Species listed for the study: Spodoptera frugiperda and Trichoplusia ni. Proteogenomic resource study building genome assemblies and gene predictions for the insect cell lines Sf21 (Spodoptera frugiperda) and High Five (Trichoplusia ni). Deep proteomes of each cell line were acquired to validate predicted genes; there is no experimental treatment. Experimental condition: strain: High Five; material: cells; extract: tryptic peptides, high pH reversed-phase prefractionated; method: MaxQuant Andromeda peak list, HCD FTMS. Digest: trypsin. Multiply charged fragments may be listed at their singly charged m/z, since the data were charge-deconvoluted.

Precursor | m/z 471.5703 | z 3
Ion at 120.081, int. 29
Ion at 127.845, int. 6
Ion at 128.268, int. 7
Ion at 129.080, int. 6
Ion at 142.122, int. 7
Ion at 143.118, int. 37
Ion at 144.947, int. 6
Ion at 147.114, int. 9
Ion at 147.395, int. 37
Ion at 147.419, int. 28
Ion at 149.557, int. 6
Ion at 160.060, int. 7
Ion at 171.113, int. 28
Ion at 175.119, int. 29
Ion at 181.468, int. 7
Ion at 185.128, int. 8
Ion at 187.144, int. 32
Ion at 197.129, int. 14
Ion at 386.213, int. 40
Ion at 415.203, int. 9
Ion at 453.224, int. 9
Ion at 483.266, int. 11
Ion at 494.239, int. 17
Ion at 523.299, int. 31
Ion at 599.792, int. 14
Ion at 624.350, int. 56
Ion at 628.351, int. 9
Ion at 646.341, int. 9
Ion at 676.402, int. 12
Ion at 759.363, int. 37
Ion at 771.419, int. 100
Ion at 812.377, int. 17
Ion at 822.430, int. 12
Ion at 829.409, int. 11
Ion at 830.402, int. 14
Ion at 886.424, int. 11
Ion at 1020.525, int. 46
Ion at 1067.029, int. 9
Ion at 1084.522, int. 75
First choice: LTNPTGHEM[+15.9949]QLR, probability 0.99
Elemental formula: C58H97N19O20S
Precursor error: +0.9 ppm
Bonds covered: 6 of 11
Observed mass: 1411.689 Da
Residues the ladder does not order: L1-T2, H7-L11
Annotated peaks: 175.119 [y1], 187.144 [a2], 197.129 [b2-H2O], 415.203 [y6++], 494.239 [y8++], 599.792 [y10++], 812.377 [y6-NH3], 829.409 [y6], 886.424 [y7], 1020.525 [y9-CH4SO], 1084.522 [y9]